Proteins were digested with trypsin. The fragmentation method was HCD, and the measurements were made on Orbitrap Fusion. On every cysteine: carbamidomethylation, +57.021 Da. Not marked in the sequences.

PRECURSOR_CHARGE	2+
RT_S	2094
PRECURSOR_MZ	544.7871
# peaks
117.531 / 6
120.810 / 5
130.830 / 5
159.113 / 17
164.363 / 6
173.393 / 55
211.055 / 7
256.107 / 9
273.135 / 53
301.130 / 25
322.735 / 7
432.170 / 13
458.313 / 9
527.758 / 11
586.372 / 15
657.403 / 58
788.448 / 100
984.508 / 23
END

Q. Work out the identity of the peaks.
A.
y4	458.313
y5 +Q	586.372
y6 +A	657.403
y7 +M	788.448
b2 +NW	301.130
b3 +M	432.170
a2	273.135

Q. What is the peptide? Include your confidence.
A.
  NWMAQIAVR, probability 0.99

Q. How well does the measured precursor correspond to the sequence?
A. The calculated m/z comes out at 544.7871, for an error of 0.0 ppm.

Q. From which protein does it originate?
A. Periplasmic binding protein domain-containing protein (FEAC_28220, A0A0D8FQN3), residues 325 to 333.

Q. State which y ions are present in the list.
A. y4, y5, y6 and y7.